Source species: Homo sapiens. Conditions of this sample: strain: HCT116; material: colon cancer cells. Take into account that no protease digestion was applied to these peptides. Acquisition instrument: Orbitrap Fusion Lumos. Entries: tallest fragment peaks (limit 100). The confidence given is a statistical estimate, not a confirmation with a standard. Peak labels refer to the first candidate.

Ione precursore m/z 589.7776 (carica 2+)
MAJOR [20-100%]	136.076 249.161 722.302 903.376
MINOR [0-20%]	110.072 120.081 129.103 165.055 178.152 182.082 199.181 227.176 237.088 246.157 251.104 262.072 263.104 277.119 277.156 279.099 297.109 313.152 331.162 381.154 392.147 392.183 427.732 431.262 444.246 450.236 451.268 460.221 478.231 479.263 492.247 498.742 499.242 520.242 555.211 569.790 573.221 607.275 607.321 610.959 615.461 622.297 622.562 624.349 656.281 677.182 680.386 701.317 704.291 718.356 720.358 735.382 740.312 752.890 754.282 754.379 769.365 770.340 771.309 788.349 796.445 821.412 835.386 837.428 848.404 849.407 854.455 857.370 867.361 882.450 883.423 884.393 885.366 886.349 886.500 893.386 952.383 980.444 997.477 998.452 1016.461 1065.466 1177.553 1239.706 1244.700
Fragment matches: 182.082 = y1 +Y, 297.109 = y2 +D, 952.383 = y7, 1065.466 = y8 +L, 227.176 = b2 +IL, 479.263 = b4 +DH, 607.321 = b5 +Q, 735.382 = b6 +Q, 882.450 = b7 +F, 997.477 = b8 +D, 499.242 = b8^2, 279.099 = y2-H2O, 555.211 = y4-NH3, 718.356 = b6-NH3, 980.444 = b8-NH3, 199.181 = a2, 451.268 = a4, 854.455 = a7, 381.154 = int. DHQ, 110.072 = imm(H), 120.081 = imm(F), 136.076 = imm(Y)
Putative peptide: ILDHQQFDY
Probability: 99%
Mods: none | Molecular formula: C54H75N13O17 | Error: +0.2 ppm | Explained intensity: 26% | Backbone bonds with an ion: 7 of 8 | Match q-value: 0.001 | Protein match: Myotubularin-related protein 13 (SBF2, Q86WG5) | Species: Homo sapiens | Residues the ladder does not order: D3-H4
Apparently also in the isolation window: YIDSKFEDY (2+, m/z 590.26): 277.156 = b2, 392.183 = b3, 573.221 = y4, 701.317 = y5, 754.379 = b6, 788.349 = y6, 883.423 = b7, 903.376 = y7, 998.452 = b8, 1016.461 = y8